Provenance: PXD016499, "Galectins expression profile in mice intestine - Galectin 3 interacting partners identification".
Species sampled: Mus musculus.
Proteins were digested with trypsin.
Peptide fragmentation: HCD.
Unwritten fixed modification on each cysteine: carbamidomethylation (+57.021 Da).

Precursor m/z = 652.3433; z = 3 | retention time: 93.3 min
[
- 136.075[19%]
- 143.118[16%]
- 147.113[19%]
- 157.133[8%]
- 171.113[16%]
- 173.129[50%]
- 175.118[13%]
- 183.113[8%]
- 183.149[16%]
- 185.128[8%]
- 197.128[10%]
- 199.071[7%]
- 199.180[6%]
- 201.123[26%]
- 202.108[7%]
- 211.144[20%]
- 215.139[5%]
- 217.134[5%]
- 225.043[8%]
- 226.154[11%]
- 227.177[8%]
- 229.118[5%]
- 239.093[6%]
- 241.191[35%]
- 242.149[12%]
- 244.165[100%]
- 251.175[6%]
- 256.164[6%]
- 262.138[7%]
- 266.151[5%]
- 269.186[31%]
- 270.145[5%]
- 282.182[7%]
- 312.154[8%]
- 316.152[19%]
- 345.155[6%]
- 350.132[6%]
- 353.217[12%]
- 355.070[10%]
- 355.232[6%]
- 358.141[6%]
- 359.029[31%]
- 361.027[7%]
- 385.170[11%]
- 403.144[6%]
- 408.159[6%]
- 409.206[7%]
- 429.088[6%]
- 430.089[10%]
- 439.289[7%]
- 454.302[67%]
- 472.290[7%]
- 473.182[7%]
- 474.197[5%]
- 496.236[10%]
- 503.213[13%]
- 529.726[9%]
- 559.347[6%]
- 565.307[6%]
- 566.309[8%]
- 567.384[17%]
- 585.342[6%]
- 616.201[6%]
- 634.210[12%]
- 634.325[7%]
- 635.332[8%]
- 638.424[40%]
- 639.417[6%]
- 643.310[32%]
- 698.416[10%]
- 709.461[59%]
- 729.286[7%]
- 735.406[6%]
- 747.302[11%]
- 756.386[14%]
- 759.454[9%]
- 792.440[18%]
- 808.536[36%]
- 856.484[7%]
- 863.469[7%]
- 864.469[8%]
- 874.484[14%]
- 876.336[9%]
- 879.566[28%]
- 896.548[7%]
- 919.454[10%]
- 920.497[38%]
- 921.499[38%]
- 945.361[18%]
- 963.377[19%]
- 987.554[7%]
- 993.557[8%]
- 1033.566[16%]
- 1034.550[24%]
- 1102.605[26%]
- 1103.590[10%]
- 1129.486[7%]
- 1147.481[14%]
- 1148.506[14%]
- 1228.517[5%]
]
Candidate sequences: {"GTDECAIESIAVAAIPIPK": 0.99}
Theoretical neutral mass: 1954.0081 Da; Mass error: -0.0 ppm; Intensity explained: 36%; Cleavages seen: 13 of 18; Organism: Mus musculus; Observed mass: 1954.008 Da
Matched peaks:
| m/z | ion |
|---|---|
| 147.11 | y1 |
| 226.15 | y2-H2O |
| 242.15 | int AVA |
| 244.17 | y2 |
| 256.16 | int AAI |
| 282.18 | int AIP |
| 353.22 | int AAIP |
| 355.23 | y7²⁺ |
| 403.14 | b4 |
| 454.30 | y4 |
| 567.38 | y5 |
| 616.20 | b6-H2O |
| 634.21 | b6 |
| 638.42 | y6 |
| 709.46 | y7 |
| 729.29 | b7-H2O |
| 747.30 | b7 |
| 808.54 | y8 |
| 876.34 | b8 |
| 879.57 | y9 |
| 945.36 | b9-H2O |
| 963.38 | b9 |
| 1129.49 | b11-H2O |
| 1147.48 | b11 |